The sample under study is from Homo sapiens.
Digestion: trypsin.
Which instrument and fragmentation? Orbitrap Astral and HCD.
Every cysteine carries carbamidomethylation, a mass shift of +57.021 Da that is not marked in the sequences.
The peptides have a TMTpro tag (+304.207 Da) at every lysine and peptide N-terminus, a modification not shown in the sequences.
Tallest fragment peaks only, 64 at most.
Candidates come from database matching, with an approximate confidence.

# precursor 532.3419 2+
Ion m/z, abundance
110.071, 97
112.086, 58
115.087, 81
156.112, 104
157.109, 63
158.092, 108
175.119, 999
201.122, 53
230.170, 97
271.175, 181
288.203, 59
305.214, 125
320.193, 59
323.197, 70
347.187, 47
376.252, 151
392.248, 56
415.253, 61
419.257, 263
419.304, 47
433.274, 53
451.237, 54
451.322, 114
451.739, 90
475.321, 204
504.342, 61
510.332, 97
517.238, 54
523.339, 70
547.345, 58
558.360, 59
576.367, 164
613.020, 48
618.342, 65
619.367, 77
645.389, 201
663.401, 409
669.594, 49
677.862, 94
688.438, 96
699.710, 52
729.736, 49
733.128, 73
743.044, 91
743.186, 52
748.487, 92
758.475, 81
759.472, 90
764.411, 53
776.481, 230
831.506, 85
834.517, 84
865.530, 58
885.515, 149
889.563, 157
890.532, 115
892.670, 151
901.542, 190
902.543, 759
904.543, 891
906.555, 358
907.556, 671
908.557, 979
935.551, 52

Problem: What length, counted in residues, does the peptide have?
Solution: It has 7 residues.

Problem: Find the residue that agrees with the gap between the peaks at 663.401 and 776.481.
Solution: Measured gap 113.080 versus residue mass 113.084: a match to leucine or isoleucine (L/I).

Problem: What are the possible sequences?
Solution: AVTSILR
Certainty: almost certain, 99%

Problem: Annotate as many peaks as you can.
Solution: 175.119 is y1 +R, 288.203 is y2 +L, 688.438 is y6, 376.252 is b1 +A, 475.321 is b2 +V, 576.367 is b3 +T, 663.401 is b4 +S, 776.481 is b5 +I, 889.563 is b6 +L, 157.109 is y1-H2O, 158.092 is y1-NH3, 271.175 is y2-NH3, 558.360 is b3-H2O, 645.389 is b4-H2O, 758.475 is b5-H2O, 748.487 is a5, 523.339 is prec-H2O^2, 415.253 is int(TSIL), 112.086 is imm. R-NH3, 305.214 is whole tag

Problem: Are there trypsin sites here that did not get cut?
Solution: Zero.